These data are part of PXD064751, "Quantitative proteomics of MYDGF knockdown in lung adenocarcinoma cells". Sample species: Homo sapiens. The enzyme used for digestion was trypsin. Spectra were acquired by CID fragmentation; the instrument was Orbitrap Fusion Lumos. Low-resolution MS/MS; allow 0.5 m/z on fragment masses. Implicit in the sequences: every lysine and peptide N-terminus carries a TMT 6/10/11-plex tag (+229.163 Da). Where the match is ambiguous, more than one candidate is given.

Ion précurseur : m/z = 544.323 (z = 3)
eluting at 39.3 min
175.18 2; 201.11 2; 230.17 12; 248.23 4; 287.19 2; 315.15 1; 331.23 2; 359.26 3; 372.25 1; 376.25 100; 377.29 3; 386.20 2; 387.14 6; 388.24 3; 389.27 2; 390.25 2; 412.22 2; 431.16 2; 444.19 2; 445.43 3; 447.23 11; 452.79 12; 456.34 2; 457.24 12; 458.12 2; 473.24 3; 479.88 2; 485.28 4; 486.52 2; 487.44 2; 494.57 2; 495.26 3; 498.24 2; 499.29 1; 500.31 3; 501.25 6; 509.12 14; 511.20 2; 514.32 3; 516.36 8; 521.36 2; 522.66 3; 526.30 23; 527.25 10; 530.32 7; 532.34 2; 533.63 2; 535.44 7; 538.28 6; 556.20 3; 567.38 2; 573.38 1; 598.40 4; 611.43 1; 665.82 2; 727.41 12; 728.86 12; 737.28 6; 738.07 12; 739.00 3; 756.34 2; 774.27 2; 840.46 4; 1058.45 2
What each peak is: 175.18: y1 | 452.79: y6++ | 457.24: a3 | 485.28: b3 | 556.20: y4-NH3 | 598.40: b4 | 727.41: b5 | 728.86: b10++ | 840.46: b6
Candidate: AALLELW(diox)ELRR
Estimated confidence: fairly confident, 90%
Mods: dioxidation on W7; Chemical formula: C71[13C]4H124N19[15N]O20; Monoisotopic mass: 1629.9405 Da; Share of listed intensity explained: 17%; Bond coverage: 5 of 10; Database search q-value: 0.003; Observed mass: 1629.947 Da; Stretches of unproven order: A1-L3, W7-R10